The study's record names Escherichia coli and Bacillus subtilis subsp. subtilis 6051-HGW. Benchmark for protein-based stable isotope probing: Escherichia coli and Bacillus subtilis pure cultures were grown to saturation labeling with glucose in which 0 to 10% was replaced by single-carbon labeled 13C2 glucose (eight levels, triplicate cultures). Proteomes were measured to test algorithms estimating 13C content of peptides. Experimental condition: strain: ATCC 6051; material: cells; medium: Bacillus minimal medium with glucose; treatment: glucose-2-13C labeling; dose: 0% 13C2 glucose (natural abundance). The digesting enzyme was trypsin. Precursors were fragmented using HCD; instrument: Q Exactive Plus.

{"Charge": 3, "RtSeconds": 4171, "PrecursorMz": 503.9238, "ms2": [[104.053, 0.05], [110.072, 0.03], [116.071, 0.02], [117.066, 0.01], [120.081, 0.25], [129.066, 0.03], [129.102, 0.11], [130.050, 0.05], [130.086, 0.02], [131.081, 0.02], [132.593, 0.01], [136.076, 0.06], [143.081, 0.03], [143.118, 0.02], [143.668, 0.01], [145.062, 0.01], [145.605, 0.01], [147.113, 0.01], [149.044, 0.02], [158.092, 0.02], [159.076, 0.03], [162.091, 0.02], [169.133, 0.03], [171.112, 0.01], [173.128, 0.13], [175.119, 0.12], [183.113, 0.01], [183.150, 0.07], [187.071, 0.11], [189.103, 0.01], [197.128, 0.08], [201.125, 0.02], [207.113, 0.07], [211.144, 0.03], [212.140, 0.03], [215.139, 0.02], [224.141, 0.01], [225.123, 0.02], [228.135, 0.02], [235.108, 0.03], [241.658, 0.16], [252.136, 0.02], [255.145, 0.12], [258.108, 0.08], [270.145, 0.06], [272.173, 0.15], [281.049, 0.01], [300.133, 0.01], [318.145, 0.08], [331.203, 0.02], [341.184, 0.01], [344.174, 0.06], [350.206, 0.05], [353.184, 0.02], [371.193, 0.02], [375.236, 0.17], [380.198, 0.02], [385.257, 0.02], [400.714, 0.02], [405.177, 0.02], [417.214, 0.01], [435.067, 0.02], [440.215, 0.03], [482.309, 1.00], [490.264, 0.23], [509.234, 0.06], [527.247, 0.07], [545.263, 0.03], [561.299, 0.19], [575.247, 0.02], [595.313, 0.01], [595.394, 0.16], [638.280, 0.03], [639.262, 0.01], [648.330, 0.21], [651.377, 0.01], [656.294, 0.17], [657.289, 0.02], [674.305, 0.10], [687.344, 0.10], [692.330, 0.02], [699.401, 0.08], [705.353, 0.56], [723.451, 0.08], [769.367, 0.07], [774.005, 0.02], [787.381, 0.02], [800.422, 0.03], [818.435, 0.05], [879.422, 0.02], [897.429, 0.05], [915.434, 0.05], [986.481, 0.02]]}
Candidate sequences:
1) FSTVAGELGSADTVR 0.99
Elemental formula: C64H104N18O24
Error: +1.6 ppm
Explained intensity: 37%
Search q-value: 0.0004
Protein match: Vegetative catalase (katA, P26901)
Residues: 92-106
Taxon: Bacillus subtilis
Order not shown by the fragments: F1-S2, T3-E7, T13-V14
Marked peaks:
120.081,F immonium
158.092,y1-NH3
175.119,y1
207.113,a2
228.135,VAG internal
235.108,b2
258.108,AGE internal
318.145,b3-H2O
344.174,y7-H2O^2
353.184,y7^2
371.193,AGEL internal
375.236,y3
400.714,y8-H2O^2
417.214,b4-H2O
490.264,y4
561.299,y5
648.330,y6
687.344,y7-H2O
692.330,b7
705.353,y7
800.422,y8-H2O
818.435,y8
Apparently also in the isolation window: ETKGEELQLPLPR (3+), giving y2 272.173, y3 385.257, y4 482.309, y5 595.394, y6 723.451, b7 787.381